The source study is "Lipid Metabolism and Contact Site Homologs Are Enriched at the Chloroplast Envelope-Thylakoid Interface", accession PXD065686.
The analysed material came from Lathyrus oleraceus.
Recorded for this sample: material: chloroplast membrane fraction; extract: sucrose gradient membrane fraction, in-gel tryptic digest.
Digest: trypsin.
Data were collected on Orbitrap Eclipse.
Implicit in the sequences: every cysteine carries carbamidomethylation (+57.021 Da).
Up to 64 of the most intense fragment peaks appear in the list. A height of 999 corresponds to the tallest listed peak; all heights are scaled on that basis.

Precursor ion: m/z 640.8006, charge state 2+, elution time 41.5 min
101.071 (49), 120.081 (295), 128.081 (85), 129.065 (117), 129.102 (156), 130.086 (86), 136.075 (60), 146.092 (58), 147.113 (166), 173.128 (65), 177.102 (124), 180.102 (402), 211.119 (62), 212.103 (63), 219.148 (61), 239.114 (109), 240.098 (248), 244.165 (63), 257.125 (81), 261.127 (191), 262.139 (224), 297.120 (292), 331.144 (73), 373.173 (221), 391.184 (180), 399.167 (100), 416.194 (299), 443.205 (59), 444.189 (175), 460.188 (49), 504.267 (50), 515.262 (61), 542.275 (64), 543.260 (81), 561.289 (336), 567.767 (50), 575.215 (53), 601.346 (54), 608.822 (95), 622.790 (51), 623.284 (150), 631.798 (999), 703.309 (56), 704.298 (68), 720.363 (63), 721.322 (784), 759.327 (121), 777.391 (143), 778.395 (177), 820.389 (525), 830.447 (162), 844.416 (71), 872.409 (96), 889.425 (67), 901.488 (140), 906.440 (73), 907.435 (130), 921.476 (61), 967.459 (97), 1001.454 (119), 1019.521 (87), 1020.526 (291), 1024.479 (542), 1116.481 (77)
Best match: QQGFVCGIEDK
Probability: 99%
Precursor error: -0.0 ppm
Intensity explained: 64%
Order taken from the database: none
Fragment matches: 101.071 is a1 | 120.081 is immonium F | 129.102 is y1-H2O | 130.086 is y1-NH3 | 147.113 is y1 | 239.114 is b2-H2O | 240.098 is b2-NH3 | 257.125 is b2 | 262.139 is y2 | 297.120 is b3-NH3 | 331.144 is int(CGI) | 373.173 is y3-H2O | 391.184 is y3 | 443.205 is b4-H2O | 444.189 is b4-NH3 | 460.188 is int(CGIE) | 504.267 is y4 | 542.275 is b5-H2O | 543.260 is b5-NH3 | 561.289 is y5 | 567.767 is y10-H2O²⁺ | 631.798 is p-H2O²⁺ | 703.309 is y6-H2O | 704.298 is y6-NH3 | 721.322 is y6 | 759.327 is b7-H2O | 820.389 is y7 | 872.409 is b8-H2O | 967.459 is y8 | 1001.454 is b9-H2O | 1024.479 is y9 | 1116.481 is b10-H2O